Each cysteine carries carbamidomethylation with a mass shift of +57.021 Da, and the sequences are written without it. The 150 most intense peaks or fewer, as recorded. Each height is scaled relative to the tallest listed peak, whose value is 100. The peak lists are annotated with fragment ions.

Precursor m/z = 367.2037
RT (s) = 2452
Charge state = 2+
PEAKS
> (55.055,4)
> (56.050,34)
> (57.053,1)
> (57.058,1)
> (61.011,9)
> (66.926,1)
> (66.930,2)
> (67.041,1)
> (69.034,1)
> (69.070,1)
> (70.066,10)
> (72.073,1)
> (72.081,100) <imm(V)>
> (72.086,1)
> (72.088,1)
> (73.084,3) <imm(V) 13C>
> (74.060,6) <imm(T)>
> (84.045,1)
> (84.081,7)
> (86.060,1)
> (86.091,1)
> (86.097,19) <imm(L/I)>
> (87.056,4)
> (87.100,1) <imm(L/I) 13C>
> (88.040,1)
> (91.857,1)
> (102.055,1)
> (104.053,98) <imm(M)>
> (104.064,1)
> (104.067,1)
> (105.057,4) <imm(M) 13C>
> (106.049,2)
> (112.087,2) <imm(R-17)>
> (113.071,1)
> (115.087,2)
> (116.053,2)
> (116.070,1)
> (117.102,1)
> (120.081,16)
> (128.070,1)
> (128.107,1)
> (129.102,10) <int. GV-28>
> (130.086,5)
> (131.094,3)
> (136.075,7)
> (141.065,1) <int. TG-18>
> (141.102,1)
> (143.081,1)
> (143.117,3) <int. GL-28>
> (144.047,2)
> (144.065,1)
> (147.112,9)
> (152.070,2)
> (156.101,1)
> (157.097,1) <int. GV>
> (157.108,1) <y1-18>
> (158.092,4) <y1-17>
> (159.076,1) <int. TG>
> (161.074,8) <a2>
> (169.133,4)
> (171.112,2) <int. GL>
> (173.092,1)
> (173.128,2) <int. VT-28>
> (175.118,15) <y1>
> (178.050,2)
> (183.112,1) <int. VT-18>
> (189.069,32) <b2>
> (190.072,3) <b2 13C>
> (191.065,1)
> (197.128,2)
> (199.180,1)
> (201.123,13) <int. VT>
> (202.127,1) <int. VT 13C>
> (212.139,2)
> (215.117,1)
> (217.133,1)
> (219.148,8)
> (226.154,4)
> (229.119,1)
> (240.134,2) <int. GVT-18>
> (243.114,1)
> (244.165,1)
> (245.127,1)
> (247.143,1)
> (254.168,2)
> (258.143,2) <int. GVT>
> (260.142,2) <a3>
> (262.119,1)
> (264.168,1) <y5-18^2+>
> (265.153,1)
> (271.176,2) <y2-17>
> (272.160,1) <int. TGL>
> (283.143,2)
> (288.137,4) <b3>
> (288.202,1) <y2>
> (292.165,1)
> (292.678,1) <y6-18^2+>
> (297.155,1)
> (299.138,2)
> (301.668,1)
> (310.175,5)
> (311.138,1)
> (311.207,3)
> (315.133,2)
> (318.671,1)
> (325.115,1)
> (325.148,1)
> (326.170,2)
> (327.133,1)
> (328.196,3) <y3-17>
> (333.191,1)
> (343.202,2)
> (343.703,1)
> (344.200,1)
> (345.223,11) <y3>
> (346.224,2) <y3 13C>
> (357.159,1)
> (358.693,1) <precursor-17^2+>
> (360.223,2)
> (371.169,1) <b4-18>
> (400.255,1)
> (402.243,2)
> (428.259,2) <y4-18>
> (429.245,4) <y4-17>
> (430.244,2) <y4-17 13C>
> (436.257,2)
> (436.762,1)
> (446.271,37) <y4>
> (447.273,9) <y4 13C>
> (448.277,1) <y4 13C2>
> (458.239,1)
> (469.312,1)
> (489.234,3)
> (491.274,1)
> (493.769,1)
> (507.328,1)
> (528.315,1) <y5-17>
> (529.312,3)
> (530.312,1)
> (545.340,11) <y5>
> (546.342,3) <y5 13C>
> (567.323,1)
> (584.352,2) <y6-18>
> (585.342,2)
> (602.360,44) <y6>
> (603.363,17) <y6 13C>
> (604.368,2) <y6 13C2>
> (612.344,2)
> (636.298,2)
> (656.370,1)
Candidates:
* MGVTGLR (confidence 99%)
Formula: C30H56N10O9S
Monoisotopic mass: 732.3952 Da
Mass error: -3.3 ppm
Share of listed intensity explained: 68%
From protein: Phenylalanine--tRNA ligase alpha subunit (FRS2, P15625)
Location: 400-406
Measured neutral mass: 732.393 Da
Residues the ladder does not order: none

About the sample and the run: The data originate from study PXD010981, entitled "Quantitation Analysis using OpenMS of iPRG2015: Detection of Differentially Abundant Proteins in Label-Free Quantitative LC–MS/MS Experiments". Sample source (organism): Saccharomyces cerevisiae. Sample details: strain: S288c (ATCC 204508); material: tryptic digest of whole cells with spiked-in protein digests; spike-in mixture: sample 1. Proteins were proteolysed with trypsin. Fragmentation was carried out by HCD, with Q Exactive as the instrument.